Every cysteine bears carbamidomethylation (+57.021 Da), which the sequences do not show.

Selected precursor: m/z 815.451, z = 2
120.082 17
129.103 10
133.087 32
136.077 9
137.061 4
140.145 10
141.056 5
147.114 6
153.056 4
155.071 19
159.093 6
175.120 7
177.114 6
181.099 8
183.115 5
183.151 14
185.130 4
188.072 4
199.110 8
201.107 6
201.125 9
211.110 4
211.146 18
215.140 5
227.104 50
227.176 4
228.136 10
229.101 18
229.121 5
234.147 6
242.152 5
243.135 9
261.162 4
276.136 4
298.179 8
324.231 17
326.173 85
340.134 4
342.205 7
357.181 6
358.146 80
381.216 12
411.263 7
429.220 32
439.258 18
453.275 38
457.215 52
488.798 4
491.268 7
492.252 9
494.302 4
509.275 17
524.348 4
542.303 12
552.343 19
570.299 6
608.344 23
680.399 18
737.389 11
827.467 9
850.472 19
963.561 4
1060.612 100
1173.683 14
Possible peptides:
* MPEVIPILEVQFSK	0.99
PTMs: none
Elemental formula: C76H124N16O21S
Calculated mass: 1628.8848 Da
Intensity explained: 81%
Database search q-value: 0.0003
Protein match: Synaptosomal-associated protein 47 (SNAP47, Q5SQN1)
Neutral mass: 1628.887 Da
Residues whose order the peaks leave open: M1-P2
Assigned peaks: 147.114 y1 | 234.147 y2 | 381.216 y3 | 509.275 y4 | 608.344 y5 | 737.389 y6 | 850.472 y7 | 963.561 y8 | 1060.612 y9 | 229.101 b2 | 358.146 b3 | 457.215 b4 | 570.299 b5 | 129.103 y1-18 | 491.268 y4-18 | 492.252 y4-17 | 340.134 b3-18 | 201.107 a2 | 429.220 a4 | 542.303 a5 | 183.151 internal IP-28 | 199.110 internal PE-28 | 201.125 internal EV-28 | 211.110 internal EV-18 | 211.146 internal IP | 215.140 internal LE-28 | 227.104 internal PE | 227.176 internal IL | 228.136 internal VQ | 229.121 internal EV | 243.135 internal LE | 276.136 internal QF | 324.231 internal IPI | 326.173 internal PEV | 342.205 internal EVI | 357.181 internal EVQ | 439.258 internal PEVI | 453.275 internal PILE | 552.343 internal PILEV | 680.399 internal PILEVQ | 120.082 imm(F)

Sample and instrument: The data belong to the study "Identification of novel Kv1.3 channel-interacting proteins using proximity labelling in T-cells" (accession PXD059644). Organism(s): Homo sapiens. Sample details: strain: Jurkat clone E6-1; material: cells; medium: RPMI-1640 with 10% FBS. The digest was prepared with trypsin. Measurements were performed with Q Exactive as the instrument. Peaks come from MaxQuant's processed lists, in which most multiply charged fragments are given as 1+.